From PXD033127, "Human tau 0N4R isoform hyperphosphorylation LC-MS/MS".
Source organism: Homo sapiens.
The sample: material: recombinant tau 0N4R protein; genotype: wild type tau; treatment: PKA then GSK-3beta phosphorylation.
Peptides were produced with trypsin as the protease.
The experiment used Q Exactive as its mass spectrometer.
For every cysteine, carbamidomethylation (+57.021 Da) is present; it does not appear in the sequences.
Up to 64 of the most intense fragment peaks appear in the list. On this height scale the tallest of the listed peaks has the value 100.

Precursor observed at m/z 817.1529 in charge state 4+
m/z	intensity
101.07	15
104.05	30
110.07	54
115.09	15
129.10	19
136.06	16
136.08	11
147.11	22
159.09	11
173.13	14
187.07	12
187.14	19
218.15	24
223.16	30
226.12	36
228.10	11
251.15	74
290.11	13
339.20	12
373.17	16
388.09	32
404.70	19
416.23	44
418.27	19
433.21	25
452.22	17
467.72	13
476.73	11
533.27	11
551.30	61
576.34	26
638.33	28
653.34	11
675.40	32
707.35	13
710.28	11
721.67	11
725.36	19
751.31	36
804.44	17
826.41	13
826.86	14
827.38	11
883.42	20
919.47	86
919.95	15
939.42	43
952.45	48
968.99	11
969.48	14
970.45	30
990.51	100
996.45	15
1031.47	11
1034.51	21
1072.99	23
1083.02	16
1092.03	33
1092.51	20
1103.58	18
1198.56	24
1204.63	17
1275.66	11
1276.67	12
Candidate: HLSNVSSTGSIDMVDSPQLATLADEVSASLAK and a sodium ion in place of a proton (+21.982 Da), position not fixed by the fragments (90%)
Organism: Homo sapiens | Observed mass: 3264.582 Da
Peak labels:
147.11  y1
218.15  y2
418.27  y4
576.34  y6
675.40  y7
804.44  y8
919.47  y9
990.51  y10
1103.58  y11
1204.63  y12
1275.66  y13
968.99  y19²⁺
1034.51  y20²⁺
1092.03  y21²⁺
251.15  b2
452.22  b4
551.30  b5
638.33  b6
725.36  b7
826.41  b8
883.42  b9
970.45  b10
1198.56  b12
826.86  b16²⁺
939.42  b18²⁺
1031.47  b20²⁺
129.10  y1-H2O
1083.02  y21-H2O²⁺
707.35  b7-H2O
404.70  b8-H2O²⁺
433.21  b9-H2O²⁺
952.45  b10-H2O
476.73  b10-H2O²⁺
533.27  b11-H2O²⁺
1072.99  b21-H2O²⁺
223.16  a2
187.07  int. AD
226.12  int. PQ
339.20  int. PQL
373.17  int. GSID
101.07  imm(Q)
104.05  imm(M)
110.07  imm(H)
1276.67  y13 isotope